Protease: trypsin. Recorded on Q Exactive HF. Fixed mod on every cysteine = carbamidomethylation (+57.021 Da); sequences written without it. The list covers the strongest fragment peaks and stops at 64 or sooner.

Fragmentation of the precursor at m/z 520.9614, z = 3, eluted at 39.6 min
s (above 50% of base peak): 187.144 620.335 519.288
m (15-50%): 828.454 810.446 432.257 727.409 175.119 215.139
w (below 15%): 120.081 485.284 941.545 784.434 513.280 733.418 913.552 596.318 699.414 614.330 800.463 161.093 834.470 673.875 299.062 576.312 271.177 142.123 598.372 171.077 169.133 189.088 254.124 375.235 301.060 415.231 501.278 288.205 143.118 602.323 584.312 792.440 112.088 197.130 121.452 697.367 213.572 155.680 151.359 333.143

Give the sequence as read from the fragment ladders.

Precursor: m/z 520.9614; charge: 3+; neutral mass: 1559.862 Da.

y series, C-terminal residue first, counted from water plus a proton (19.018):
y1 175.119: +156.101 = R
y2 288.205: +113.086 = L/I
y3 375.235: +87.030 = S
y4 432.257: +57.022 = G
y5 519.288: +87.031 = S
y6 620.335: +101.047 = T
y7 733.418: +113.083 = L/I
y8 834.470: +101.052 = T
MH+ - last y ion: 726.40 = a gap, not read here

We read the b series from the N-terminus, starting from a proton (1.007):
b2 215.139: +214.132 = a gap that could be L/I + T
b4 485.284: +270.145 = a gap that could be N + R
b5 598.372: +113.088 = L/I
b6 727.409: +129.037 = E
b7 828.454: +101.045 = T
b8 941.545: +113.091 = L/I

Sequence with mass gaps: {214.132}{270.145}LETLTSGSLR. Each L may be isoleucine.

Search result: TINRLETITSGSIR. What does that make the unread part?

TI accounts for the 214.132 gap (calc. 214.132).
NR accounts for the 270.145 gap (calc. 270.144).
Whole peptide: calculated 1559.863 Da, measured 1559.862.

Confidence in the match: 0.99
Annotation: 187.144 (a2), 620.335 (y6), 519.288 (y5), 828.454 (b7), 810.446 (b7-H2O), 432.257 (y4), 727.409 (b6), 175.119 (y1), 215.139 (b2), 485.284 (b4), 941.545 (b8), 513.280 (b9-NH3++), 733.418 (y7), 913.552 (a8), 699.414 (a6), 800.463 (a7), 161.093 (int TS-CO), 834.470 (y8), 673.875 (y12++), 271.177 (y2-NH3), 598.372 (b5), 171.077 (int TS-H2O), 189.088 (int TS), 375.235 (y3), 415.231 (y4-NH3), 501.278 (y5-H2O), 288.205 (y2), 602.323 (y6-H2O), 112.088 (immonium R-NH3), 197.130 (b2-H2O), 333.143 (int TSGS)